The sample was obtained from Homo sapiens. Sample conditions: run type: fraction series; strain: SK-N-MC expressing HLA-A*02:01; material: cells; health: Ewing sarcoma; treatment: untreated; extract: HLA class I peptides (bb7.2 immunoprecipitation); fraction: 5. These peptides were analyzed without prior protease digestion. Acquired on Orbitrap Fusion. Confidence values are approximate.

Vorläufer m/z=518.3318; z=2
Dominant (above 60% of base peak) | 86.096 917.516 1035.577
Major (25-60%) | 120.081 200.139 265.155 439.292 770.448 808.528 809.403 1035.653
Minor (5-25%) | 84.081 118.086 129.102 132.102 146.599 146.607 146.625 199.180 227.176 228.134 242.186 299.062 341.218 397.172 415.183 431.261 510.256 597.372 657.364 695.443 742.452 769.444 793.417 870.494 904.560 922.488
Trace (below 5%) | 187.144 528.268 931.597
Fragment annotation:
ion	m/z
y1	132.102
y4	439.292
y6	695.443
y7	808.528
b2	228.134
b3	341.218
b5	597.372
b8	904.560
a2	200.139
prec	1035.653
imm(K-NH3)	84.081
imm(L/I)	86.096
Ranked matches: {"NILKQPPLL": "high"}
PTMs: none
Elemental formula: C49H86N12O12
Calculated mass: 1034.6488 Da
Precursor error: +0.2 ppm
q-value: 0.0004
Protein: Leucine-rich repeat and WD repeat-containing protein 1 (LRWD1, Q9UFC0)
Taxon: Homo sapiens
Precursor neutral mass: 1034.649 Da
Probable co-eluting peptide: LLGEIESKF [z=2] - b2 227.176, y4 510.256, y7 809.403, b8 870.494, y8 922.488